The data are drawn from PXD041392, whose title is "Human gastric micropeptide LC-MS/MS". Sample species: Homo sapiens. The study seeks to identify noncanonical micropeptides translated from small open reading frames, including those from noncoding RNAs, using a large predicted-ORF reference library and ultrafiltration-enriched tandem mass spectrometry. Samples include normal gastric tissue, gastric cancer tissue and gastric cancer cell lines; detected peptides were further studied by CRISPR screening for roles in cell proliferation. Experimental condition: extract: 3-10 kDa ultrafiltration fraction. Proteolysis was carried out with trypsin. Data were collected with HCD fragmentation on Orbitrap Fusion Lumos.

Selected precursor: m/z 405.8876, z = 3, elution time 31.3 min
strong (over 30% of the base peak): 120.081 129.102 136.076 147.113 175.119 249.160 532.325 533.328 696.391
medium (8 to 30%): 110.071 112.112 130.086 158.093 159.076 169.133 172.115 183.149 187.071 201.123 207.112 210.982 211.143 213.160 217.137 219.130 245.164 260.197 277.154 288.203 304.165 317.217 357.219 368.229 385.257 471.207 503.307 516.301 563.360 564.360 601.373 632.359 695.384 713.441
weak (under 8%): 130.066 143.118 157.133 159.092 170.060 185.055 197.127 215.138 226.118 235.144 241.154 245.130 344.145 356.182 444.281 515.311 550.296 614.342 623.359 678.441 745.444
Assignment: [Delta:H(2)C(2)]-TIDDLEDKLK [speculative]
Measured neutral mass: 1214.641 Da
Peak identities: y1 +K 147.113, y2 +L 260.197, y5 +EDK 632.359, y6 +L 745.444, b2 +[Delta:H(2)C(2)]-TI 241.154, b3 +D 356.182, b4 +D 471.207, y1-H2O 129.102, y1-NH3 130.086, a2 213.160